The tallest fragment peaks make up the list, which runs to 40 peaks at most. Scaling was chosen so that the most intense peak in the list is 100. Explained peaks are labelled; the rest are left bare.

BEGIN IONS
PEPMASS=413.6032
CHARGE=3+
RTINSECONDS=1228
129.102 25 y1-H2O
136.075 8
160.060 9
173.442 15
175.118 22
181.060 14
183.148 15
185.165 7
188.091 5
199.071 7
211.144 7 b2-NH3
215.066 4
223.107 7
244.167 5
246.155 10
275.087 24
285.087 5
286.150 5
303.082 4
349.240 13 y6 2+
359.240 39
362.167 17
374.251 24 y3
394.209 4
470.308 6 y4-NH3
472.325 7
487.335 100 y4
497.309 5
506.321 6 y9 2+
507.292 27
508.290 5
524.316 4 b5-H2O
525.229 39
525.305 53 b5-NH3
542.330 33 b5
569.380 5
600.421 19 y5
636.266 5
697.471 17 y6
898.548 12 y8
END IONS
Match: KVISNPLLARK [firm, 99%]
Chemical formula: C56H103N17O14
Precursor error: +0.6 ppm
Bond coverage: 6 of 10
From protein: Small ribosomal subunit protein eS24A (RPS24A, P0CX31)
Location: 11-21
Organism: Saccharomyces cerevisiae
Stretches of unproven order: K1-V2, S4-N5, A9-K11

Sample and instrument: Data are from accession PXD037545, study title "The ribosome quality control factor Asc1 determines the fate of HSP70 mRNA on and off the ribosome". Biological source: Saccharomyces cerevisiae. Sample conditions: strain: BY4741; material: cell lysate; genotype: Asc1-3xFLAG tagged; treatment: heat shock 42°C; time: 1 h; medium: YPD; extract: anti-FLAG immunoprecipitation. Digestion: trypsin. Mass spectrometer used: Orbitrap Fusion.